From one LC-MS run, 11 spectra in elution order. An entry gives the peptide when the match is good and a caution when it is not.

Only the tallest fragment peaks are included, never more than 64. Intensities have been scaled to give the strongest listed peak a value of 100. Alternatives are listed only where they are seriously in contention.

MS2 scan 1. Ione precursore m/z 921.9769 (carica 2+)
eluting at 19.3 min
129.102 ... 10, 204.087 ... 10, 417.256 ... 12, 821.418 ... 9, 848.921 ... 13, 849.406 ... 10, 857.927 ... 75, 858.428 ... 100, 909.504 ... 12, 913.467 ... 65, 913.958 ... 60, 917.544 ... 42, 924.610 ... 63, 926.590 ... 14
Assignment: no reliable match
Neutral mass: 1841.939 Da

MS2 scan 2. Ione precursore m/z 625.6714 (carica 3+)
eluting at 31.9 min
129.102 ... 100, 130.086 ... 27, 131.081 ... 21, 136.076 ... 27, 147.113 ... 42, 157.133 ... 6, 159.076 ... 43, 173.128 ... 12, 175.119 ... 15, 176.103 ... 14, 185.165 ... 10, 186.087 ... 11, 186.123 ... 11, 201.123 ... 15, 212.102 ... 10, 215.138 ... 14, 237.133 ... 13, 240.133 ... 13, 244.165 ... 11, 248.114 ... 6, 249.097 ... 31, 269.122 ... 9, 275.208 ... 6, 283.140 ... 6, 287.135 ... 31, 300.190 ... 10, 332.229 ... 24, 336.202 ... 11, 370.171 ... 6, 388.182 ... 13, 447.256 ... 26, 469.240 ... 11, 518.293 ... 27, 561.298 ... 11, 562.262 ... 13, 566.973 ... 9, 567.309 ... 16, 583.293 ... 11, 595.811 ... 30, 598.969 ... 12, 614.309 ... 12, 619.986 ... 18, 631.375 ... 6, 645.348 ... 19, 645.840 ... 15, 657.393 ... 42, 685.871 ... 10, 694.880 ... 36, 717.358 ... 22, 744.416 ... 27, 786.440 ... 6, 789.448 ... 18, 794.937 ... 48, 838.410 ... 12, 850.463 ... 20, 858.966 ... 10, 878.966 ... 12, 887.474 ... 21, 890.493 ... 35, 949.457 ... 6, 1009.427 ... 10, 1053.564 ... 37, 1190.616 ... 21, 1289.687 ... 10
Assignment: not identified
Neutral mass: 1873.992 Da

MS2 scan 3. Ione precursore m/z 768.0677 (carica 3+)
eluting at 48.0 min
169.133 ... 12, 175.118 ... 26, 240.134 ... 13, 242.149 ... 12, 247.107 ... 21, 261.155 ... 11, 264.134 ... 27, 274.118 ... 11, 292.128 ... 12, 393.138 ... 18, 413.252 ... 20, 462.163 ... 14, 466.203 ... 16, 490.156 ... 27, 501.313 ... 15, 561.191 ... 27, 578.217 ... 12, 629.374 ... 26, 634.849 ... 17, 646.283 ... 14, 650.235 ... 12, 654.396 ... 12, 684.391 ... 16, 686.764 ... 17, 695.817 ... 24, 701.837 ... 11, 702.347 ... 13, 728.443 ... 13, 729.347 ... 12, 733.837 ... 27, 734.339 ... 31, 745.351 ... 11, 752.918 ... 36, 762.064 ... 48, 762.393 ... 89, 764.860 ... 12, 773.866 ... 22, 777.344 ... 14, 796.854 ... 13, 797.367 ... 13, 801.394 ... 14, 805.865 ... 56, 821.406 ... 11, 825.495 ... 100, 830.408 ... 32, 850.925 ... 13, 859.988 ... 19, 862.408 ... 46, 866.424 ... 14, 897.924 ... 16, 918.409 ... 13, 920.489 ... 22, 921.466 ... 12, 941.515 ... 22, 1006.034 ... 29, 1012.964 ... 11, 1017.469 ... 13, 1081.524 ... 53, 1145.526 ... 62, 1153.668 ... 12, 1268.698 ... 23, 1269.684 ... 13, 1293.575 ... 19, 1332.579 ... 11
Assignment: unassigned
Neutral mass: 2301.181 Da

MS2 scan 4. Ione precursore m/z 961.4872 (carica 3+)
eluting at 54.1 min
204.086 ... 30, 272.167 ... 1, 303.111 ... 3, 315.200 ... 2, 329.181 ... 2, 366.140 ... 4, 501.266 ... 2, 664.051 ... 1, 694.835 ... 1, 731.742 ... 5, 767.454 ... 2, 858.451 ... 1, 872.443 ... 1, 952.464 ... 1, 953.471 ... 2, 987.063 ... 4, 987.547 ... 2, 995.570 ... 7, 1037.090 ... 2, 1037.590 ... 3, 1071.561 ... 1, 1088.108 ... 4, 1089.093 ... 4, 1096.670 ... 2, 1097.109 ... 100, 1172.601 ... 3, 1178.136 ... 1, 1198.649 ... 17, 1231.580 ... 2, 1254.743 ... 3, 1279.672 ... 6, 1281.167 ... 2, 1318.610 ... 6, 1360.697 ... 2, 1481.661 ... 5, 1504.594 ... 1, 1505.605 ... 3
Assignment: none found
Neutral mass: 2881.440 Da

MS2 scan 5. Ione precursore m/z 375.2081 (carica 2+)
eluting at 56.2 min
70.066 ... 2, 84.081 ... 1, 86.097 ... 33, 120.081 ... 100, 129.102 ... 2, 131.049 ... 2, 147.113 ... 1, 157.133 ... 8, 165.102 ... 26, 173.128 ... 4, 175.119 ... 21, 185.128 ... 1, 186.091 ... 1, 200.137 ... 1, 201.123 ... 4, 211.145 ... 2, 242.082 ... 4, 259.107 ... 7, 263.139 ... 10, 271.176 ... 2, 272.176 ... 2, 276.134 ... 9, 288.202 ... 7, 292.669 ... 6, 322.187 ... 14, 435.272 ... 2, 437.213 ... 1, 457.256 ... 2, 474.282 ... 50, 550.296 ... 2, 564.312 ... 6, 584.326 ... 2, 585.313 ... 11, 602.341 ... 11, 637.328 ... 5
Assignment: FGAGNRK 0.25
Neutral mass: 748.402 Da
Fragment annotation: 84.08 = K-17 immonium, 120.08 = F immonium, 129.10 = y1-18, 147.11 = y1, 276.13 = b3, 457.26 = y4-17, 474.28 = y4, 585.31 = y6-17, 602.34 = y6

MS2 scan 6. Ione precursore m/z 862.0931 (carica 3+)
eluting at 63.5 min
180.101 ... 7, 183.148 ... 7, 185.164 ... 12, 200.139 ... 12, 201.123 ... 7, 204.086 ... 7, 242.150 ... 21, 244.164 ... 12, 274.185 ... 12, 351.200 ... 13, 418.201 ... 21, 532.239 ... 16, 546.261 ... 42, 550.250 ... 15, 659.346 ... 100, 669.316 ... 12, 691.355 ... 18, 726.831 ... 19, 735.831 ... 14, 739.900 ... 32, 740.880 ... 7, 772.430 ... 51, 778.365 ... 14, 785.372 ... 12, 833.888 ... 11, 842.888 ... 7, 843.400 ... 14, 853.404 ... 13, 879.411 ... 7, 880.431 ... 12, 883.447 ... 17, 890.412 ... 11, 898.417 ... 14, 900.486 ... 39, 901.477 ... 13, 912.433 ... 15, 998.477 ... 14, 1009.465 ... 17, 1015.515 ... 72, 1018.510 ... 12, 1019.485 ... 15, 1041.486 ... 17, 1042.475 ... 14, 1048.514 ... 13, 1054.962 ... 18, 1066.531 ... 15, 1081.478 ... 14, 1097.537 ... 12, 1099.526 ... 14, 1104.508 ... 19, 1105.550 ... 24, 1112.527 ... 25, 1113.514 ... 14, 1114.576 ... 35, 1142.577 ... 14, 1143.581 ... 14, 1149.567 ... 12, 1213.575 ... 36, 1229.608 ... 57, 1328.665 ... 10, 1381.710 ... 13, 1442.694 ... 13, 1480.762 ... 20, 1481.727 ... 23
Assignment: no peptide assigned
Neutral mass: 2583.257 Da

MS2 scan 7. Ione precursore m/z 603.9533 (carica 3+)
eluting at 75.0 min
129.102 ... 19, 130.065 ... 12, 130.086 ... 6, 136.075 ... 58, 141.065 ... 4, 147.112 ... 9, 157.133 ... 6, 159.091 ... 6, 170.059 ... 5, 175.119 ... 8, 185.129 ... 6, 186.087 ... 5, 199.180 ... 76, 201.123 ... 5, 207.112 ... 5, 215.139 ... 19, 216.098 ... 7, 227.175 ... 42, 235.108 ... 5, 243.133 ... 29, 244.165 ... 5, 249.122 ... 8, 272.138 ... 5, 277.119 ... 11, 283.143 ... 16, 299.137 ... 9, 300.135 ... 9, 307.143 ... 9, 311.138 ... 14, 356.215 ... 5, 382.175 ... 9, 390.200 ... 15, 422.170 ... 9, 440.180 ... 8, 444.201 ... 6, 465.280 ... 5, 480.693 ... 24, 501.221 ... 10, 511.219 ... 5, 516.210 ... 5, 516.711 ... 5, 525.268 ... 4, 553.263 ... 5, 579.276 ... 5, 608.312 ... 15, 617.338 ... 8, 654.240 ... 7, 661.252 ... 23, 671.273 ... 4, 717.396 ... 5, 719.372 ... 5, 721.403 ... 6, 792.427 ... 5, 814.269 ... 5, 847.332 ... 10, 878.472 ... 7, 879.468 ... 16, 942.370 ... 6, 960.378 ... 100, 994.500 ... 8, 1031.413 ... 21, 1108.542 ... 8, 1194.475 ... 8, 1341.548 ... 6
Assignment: unidentified
Neutral mass: 1808.838 Da

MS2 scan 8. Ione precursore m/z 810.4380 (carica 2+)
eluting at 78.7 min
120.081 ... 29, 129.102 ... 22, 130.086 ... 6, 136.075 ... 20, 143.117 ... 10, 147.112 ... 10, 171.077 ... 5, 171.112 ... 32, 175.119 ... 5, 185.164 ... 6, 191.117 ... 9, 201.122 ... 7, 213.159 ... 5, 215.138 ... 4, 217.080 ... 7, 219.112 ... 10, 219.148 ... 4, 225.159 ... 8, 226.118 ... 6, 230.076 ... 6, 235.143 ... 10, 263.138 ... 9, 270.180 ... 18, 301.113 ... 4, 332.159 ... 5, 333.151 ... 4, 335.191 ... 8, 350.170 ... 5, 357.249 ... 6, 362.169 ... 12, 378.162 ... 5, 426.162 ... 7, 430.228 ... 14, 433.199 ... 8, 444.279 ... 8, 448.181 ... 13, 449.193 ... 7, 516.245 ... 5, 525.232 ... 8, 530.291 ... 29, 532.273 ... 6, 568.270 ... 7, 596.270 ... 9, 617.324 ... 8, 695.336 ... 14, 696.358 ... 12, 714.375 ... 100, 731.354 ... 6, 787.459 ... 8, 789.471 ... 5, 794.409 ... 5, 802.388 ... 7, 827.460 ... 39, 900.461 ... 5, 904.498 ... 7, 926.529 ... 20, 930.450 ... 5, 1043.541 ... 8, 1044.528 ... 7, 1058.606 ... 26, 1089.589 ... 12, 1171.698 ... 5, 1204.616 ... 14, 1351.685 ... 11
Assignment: FANDIGTITLESPIK isolated at M+1 0.90
Modifications: none | Neutral mass: 1618.861 Da (M+1 peak)
Fragment annotation: 120.08 = F immonium, 129.10 = y1-18, 130.09 = y1-17, 147.11 = y1, 191.12 = a2, 219.11 = b2, 333.15 = b3, 357.25 = y3, 444.28 = y4, 448.18 = b4, 787.46 = y7, 1058.61 = y10, 1171.70 = y11
Another precursor seems to contribute: VAVFDYVIPSPQGTK/2 at m/z 810.94, with 171.11 = b2, 270.18 = b3, 530.29 = y5, 532.27 = b5, 617.32 = y6, 695.34 = b6, 714.38 = y7, 794.41 = b7, 827.46 = y8, 926.53 = y9, 1089.59 = y10, 1204.62 = y11, 1351.69 = y12

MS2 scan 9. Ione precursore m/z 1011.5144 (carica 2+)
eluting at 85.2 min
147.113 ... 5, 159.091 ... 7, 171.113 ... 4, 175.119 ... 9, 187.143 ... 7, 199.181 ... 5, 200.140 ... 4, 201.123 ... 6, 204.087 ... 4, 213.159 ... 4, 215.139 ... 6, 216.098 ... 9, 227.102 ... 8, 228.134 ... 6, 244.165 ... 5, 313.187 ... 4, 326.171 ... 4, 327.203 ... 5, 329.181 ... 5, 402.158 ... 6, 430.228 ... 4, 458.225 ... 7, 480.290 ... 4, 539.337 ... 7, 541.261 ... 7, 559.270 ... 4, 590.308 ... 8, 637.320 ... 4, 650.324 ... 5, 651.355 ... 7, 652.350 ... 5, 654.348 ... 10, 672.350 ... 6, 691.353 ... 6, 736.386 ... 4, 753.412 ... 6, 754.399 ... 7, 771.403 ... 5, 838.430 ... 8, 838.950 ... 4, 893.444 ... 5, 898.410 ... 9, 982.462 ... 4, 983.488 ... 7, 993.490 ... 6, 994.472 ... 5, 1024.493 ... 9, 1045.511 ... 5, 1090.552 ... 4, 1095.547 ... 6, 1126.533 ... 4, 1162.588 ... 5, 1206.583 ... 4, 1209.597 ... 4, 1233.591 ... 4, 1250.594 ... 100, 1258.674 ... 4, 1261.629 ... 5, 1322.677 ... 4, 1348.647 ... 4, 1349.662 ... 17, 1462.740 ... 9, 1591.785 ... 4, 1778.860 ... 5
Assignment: unassigned
Neutral mass: 2021.014 Da

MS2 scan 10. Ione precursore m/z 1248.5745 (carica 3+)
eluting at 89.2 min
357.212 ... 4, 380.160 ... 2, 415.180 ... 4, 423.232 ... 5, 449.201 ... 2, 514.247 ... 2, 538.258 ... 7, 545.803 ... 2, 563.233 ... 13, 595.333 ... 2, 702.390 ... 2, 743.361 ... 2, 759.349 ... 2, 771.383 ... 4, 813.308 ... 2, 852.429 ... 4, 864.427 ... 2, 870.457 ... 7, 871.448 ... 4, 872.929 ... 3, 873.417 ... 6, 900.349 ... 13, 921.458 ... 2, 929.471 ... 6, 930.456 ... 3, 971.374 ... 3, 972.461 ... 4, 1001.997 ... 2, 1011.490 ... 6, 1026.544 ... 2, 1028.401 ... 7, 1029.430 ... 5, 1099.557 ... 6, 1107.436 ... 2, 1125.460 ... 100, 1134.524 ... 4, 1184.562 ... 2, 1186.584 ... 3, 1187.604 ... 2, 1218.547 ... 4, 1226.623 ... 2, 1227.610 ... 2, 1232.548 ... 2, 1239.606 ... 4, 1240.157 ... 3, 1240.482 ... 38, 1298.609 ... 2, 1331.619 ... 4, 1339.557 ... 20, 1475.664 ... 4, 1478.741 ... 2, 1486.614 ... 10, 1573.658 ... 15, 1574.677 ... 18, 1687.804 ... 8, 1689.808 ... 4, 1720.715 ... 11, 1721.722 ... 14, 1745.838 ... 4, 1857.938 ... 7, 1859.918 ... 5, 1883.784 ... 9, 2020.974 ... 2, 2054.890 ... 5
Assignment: no peptide assigned
Neutral mass: 3742.702 Da

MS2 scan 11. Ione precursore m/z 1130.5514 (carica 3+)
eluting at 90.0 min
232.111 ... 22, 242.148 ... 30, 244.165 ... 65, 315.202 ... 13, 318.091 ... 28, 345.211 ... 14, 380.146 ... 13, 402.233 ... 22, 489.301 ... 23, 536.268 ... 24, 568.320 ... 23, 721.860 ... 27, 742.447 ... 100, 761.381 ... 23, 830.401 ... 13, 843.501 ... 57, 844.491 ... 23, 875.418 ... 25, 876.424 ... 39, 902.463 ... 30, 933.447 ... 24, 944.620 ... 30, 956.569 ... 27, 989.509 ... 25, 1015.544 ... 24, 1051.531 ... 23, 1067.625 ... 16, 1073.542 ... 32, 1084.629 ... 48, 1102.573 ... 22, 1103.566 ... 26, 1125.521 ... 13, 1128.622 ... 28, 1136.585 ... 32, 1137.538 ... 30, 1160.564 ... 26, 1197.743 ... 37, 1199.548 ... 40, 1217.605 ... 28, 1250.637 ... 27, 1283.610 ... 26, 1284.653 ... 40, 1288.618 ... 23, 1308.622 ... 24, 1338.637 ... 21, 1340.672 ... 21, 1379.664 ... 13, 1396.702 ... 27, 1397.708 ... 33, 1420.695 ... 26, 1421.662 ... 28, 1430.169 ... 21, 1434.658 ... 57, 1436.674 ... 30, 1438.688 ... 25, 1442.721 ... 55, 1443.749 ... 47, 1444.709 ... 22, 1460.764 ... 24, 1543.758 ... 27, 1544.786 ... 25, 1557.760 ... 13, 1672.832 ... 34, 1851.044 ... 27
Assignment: no confident match
Neutral mass: 3388.632 Da

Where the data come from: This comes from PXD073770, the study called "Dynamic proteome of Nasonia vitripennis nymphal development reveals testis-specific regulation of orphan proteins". Sample origin: Nasonia vitripennis. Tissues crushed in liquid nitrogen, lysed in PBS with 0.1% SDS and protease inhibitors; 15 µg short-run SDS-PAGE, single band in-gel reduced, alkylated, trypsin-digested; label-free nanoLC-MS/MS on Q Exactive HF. Digestion protease: trypsin. Acquisition was done on Q Exactive HF.